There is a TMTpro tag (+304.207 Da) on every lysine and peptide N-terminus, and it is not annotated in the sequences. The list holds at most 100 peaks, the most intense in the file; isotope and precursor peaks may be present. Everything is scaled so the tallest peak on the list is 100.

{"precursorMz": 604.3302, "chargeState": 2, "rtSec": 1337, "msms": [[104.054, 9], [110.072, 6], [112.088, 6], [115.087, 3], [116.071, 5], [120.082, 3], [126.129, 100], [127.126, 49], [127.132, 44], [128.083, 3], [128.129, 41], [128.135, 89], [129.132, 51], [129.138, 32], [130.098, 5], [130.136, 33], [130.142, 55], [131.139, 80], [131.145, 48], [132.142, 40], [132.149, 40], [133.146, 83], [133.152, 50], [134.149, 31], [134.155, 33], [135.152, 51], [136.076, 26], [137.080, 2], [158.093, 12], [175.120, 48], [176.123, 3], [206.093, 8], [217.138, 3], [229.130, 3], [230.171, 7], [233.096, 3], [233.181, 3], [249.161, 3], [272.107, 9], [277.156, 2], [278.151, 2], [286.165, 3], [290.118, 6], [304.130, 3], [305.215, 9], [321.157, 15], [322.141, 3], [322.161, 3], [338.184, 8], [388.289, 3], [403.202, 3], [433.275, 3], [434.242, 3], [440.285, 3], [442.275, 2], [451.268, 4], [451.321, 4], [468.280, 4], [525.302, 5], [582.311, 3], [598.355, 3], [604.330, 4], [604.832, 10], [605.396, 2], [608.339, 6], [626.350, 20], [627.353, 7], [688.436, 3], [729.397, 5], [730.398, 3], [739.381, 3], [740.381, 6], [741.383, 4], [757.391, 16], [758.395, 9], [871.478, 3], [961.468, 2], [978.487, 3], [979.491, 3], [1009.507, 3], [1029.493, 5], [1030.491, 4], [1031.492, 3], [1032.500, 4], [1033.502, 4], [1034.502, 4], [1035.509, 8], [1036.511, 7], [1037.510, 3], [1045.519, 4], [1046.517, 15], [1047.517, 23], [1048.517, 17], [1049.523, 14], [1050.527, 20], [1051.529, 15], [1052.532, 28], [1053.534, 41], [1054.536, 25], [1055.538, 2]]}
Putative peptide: YGTMIYR
Estimated confidence: 99%
Alternative assignments: nothing close
Modifications: only the fixed ones; Explained intensity: 77%; Source protein: Glutathione S-transferase P 2 (Gstp2, P46425); Observed mass: 1206.646 Da; Order taken from the database: none
Marked peaks: 175.120 is y1+; 338.184 is y2+; 451.268 is y3+; 582.311 is y4+; 740.381 is y6+; 468.280 is b1+; 525.302 is b2+; 626.350 is b3+; 757.391 is b4+; 158.093 is y1-NH3+; 321.157 is y2-NH3+; 434.242 is y3-NH3+; 608.339 is b3-H2O+; 739.381 is b4-H2O+; 440.285 is a1+; 598.355 is a3+; 729.397 is a4+; 604.330 is precursor++; 272.107 is GTM-H2O internal; 290.118 is GTM internal; 403.202 is GTMI internal; 104.054 is imm M; 112.088 is imm R-NH3; 136.076 is imm Y; 305.215 is tag ion; 126.129 is tag reporter; 127.126 is tag reporter; 127.132 is tag reporter; 128.129 is tag reporter; 128.135 is tag reporter; 129.132 is tag reporter; 129.138 is tag reporter; 130.136 is tag reporter; 130.142 is tag reporter; 131.139 is tag reporter; 131.145 is tag reporter; 132.142 is tag reporter; 132.149 is tag reporter; 133.146 is tag reporter; 133.152 is tag reporter; 134.149 is tag reporter; 134.155 is tag reporter; 135.152 is tag reporter; 137.080 is imm Y iso1; 176.123 is y1+ iso1; 322.161 is y2-NH3+ iso1; 627.353 is b3+ iso1; 730.398 is a4+ iso1; 741.383 is y6+ iso1; 758.395 is b4+ iso1

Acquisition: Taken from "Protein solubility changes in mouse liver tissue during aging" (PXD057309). Organism: Mus musculus. Sample details: run type: fraction series; material: liver; fraction: 48. The protein sample was treated with trypsin for digestion. Note that the data were acquired on Orbitrap Exploris 480 with HCD fragmentation.